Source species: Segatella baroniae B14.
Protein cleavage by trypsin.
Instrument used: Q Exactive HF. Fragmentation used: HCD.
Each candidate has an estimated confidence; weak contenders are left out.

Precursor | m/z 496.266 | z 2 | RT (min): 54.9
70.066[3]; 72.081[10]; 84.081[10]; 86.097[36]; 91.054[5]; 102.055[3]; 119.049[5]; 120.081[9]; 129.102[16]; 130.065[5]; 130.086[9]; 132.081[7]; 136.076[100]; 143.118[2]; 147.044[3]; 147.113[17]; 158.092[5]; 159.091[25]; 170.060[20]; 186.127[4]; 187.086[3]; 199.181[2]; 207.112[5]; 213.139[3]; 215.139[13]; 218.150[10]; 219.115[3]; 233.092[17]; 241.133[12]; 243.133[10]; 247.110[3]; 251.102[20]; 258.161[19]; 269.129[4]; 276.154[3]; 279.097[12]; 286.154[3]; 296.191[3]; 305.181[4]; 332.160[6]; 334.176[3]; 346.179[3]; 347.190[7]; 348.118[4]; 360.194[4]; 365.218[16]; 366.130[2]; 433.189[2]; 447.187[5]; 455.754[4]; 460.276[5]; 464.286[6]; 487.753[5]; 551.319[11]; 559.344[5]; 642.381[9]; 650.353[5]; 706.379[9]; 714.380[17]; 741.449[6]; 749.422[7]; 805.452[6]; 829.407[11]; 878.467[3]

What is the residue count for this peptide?
It has 8 residues.

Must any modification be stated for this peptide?
Yes, it bears oxidation on M3.

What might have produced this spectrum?
WVM(ox)VLAEK, probability 99%

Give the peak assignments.
72.08 -> immonium V, 84.08 -> immonium K-NH3, 86.10 -> immonium L/I, 102.06 -> immonium E, 129.10 -> y1-H2O, 130.09 -> y1-NH3, 147.11 -> y1, 159.09 -> immonium W, 258.16 -> a2, 276.15 -> y2, 286.15 -> b2, 346.18 -> int VM(ox)V, 347.19 -> y3, 360.19 -> int M(ox)VL, 433.19 -> b3, 460.28 -> y4, 487.75 -> precursor-NH3^2, 559.34 -> y5, 642.38 -> y6-CH4SO, 706.38 -> y6, 741.45 -> y7-CH4SO, 805.45 -> y7
Looks chimeric with: YDYSVFAK/2 at m/z 496.74, with 218.15 -> y2, 279.10 -> b2, 365.22 -> y3, 464.29 -> y4, 551.32 -> y5, 714.38 -> y6, 829.41 -> y7